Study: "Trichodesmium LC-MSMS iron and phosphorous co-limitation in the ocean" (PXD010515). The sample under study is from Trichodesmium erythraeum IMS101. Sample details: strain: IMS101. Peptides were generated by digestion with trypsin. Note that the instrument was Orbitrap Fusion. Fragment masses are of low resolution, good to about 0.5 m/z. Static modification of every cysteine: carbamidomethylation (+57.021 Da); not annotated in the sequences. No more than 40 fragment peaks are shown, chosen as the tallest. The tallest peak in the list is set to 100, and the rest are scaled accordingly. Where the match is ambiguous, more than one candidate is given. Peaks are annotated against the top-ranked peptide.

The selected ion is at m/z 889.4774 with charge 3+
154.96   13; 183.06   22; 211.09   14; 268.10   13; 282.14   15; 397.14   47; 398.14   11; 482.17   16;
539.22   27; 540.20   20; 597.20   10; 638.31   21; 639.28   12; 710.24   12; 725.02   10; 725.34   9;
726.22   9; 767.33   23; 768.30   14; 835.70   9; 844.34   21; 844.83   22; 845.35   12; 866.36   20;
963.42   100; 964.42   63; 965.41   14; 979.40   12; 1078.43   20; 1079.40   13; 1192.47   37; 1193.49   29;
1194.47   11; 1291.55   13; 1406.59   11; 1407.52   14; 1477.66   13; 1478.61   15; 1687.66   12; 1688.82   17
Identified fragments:
- y4, 482.17
- y5 +G, 539.22
- y6 +V, 638.31
- y7 +E, 767.33
- y9 +PV, 963.42
- y10 +D, 1078.43
- y11 +N, 1192.47
- y12 +V, 1291.55
- y13 +D, 1406.59
- y14 +A, 1477.66
- y16 +PI, 1687.66
- y16 2+, 844.83
- b2 +GP, 154.96
- b3 +I, 268.10
- b4 +E, 397.14
- b6 +EA, 597.20
- b7 +L, 710.24
- b10 +VGI, 979.40
- y8 or b9, 866.36
- b4 isotope, 398.14
- y7 isotope, 768.30
- y9 isotope, 964.42
- y10 isotope, 1079.40
- y11 isotope, 1193.49
Assignment: GPIEEALVGIPIADVNDPVEVGHVAR
Match confidence: confident
Lower-ranked matches: nothing close
PTMs: none | Chemical formula: C118H192N32O38 | Backbone bonds with an ion: 16 of 25 | From protein: Hydrogen:quinone oxidoreductase (Tery_3368, Q10Z54) | Protein's organism: Trichodesmium erythraeum | Neutral mass: 2665.410 Da | Residues whose order the peaks leave open: G1-P2, E5-A6, V8-I10, P11-I12, P18-V19, H23-R26